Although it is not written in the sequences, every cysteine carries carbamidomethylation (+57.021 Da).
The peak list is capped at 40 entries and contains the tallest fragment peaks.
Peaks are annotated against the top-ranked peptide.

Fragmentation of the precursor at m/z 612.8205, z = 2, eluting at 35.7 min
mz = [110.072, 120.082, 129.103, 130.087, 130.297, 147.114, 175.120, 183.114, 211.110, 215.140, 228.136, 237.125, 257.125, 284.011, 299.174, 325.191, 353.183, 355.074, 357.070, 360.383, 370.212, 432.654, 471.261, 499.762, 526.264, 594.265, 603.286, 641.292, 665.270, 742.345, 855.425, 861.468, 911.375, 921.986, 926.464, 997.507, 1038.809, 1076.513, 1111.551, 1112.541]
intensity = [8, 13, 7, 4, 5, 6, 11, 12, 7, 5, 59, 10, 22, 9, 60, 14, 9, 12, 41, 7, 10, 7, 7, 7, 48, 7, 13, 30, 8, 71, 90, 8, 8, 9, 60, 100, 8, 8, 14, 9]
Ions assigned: 997.507 (y9) | 855.425 (y7) | 742.345 (y6) | 299.174 (b3) | 926.464 (y8) | 228.136 (b2) | 526.264 (y4) | 641.292 (y5) | 257.125 (int. NAA) | 1111.551 (y10) | 175.120 (y1) | 370.212 (b4) | 353.183 (b4-NH3) | 211.110 (b2-NH3) | 215.140 (int. LT)
Proposed peptide: INAALTDSYTR, 0.99
Chemical formula: C52H85N15O19
Monoisotopic mass: 1223.6146 Da
Intensity explained: 71%
Bonds covered: 8 of 10
Protein: Receptor-type tyrosine-protein phosphatase U (PTPRU, Q92729)
Position in protein: 1233-1243
Residues the ladder does not order: S8-T10

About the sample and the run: This sample is of Homo sapiens origin. Peptides were fragmented with HCD.